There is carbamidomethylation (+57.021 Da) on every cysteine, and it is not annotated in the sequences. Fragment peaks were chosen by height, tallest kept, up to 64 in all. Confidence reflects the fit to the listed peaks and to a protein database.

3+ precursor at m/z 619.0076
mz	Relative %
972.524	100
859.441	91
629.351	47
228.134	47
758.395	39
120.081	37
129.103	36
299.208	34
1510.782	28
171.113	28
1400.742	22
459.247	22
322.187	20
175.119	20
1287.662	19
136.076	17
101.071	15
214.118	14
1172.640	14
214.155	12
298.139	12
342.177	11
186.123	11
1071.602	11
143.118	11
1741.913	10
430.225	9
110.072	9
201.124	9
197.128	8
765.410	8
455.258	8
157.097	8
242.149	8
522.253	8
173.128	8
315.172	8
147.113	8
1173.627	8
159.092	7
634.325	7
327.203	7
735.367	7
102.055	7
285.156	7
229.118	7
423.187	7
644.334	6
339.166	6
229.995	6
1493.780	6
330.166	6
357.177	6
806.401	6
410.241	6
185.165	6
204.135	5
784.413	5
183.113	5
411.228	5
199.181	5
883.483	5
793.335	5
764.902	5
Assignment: IGGVQLDTVLTEGLHFR, 99%
Mods: none
Molecular formula: C83H135N23O25
Matched intensity: 84%
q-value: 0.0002
From protein: Prohibitin (phb2b, F1R9C6)
Observed mass: 1854.001 Da
Order taken from the database: G13-L14
Matched peaks: y1 = 175.119, y2 = 322.187, y3 = 459.247, y5 = 629.351, y6 = 758.395, y7 = 859.441, y7++ = 430.225, y8 = 972.524, y9 = 1071.602, y10 = 1172.640, y11 = 1287.662, y11++ = 644.334, y12 = 1400.742, y13++ = 764.902, y16 = 1741.913, b2 = 171.113, b3 = 228.134, b4 = 327.203, b5 = 455.258, b8 = 784.413, b9 = 883.483, y13-H2O = 1510.782, a2 = 143.118, a4 = 299.208, int. GV-CO = 129.103, int. GV = 157.097, int. TV-CO = 173.128, int. TV-H2O = 183.113, int. TV = 201.124, int. GGV = 214.118, int. QL-CO = 214.155, int. LD = 229.118, int. QL = 242.149, int. GVQ = 285.156, int. LDT = 330.166, int. GGVQ = 342.177, int. QLD = 357.177, Q immonium = 101.071, E immonium = 102.055, H immonium = 110.072, F immonium = 120.081, y13++ isotope = 765.410

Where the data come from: The biological material was derived from Danio rerio. The peptides come from proteins digested with trypsin. Data acquired on Q Exactive. Processing: isotope clusters collapsed and converted to charge 1; other peaks left as measured.